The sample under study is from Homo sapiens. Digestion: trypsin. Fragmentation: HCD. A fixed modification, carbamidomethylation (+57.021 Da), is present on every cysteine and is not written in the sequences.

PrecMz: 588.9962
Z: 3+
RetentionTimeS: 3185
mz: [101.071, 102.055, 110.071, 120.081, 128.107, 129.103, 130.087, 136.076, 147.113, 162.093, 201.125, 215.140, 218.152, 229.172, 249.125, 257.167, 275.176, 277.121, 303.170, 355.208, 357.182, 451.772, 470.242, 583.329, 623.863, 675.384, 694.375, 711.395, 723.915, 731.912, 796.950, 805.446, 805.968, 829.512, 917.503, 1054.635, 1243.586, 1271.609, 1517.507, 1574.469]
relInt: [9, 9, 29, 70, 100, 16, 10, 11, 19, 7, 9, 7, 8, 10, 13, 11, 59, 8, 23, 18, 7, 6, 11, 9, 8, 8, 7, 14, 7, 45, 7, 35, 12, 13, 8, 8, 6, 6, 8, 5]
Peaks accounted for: {"immonium Q": 101.071, "immonium H": 110.071, "immonium F": 120.081, "a1": 128.107, "y1-H2O": 129.103, "y1-NH3": 130.087, "y1": 147.113, "y2-NH3": 201.125, "y2": 218.152, "a2": 275.176, "b2": 303.170, "y3": 355.208, "y4": 470.242, "y5": 583.329, "y13 2+": 731.912, "y14 2+": 805.446}
Putative peptide: (+42.01)-LFIIRGSPQQIDHAK
Estimated confidence: very strong
Mods: acetylation on the N-terminus | Molecular formula: C80H129N23O22 | Mass error: -0.8 ppm | Explained intensity: 70% | From protein: Far upstream element-binding protein 2 (KHSRP, Q92945) | Organism: Homo sapiens | Order taken from the database: I3-Q10